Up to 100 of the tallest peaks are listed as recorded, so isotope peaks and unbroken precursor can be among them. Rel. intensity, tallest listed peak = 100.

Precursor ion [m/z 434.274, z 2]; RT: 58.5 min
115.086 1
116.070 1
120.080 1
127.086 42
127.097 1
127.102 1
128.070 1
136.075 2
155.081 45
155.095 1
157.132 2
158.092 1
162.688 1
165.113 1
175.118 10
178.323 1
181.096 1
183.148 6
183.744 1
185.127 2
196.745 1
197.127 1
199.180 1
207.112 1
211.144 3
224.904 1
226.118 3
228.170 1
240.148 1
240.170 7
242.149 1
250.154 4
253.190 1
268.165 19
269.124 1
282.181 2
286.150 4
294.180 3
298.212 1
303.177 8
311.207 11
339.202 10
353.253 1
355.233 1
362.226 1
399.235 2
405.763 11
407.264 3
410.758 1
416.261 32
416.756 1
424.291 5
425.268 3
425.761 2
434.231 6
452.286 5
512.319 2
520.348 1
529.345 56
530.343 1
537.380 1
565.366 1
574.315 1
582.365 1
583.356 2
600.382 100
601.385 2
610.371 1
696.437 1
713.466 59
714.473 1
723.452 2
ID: GPLALLQR (99%)
Mods: none | Formula: C39H70N12O10 | Theoretical neutral mass: 866.5338 Da | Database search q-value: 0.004 | Observed mass: 866.533 Da | Termini: one end was not made by the enzyme | Residues whose order the peaks leave open: none
What each peak is:
ion	m/z
a2	127.086
b2	155.081
int LA-28	157.132
y1-17	158.092
y1	175.118
int PL-28	183.148
int LA	185.127
int PL	211.144
a3	240.170
int LQ	242.149
b3-18	250.154
b3	268.165
int PLA	282.181
y2-17	286.150
int LAL	298.212
y2	303.177
a4	311.207
b4	339.202
int LLQ	355.233
y3-17	399.235
y7(2+)	405.763
y3	416.261
a5	424.291
precursor-18(2+)	425.268
precursor-17(2+)	425.761
b5	452.286
y4-17	512.319
y4	529.345
b6	565.366
y5-17	583.356
y5	600.382
y5 13C	601.385
y6-17	696.437
y6	713.466
y6 13C	714.473

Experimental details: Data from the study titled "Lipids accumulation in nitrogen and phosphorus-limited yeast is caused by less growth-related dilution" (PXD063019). The study covers Yarrowia lipolytica and Rhodotorula toruloides. The sample: strain: IFO0880; material: cells; method: label-free data-dependent acquisition, Orbitrap Fusion Lumos. Proteolytic enzyme: trypsin. Fragmentation technique: HCD.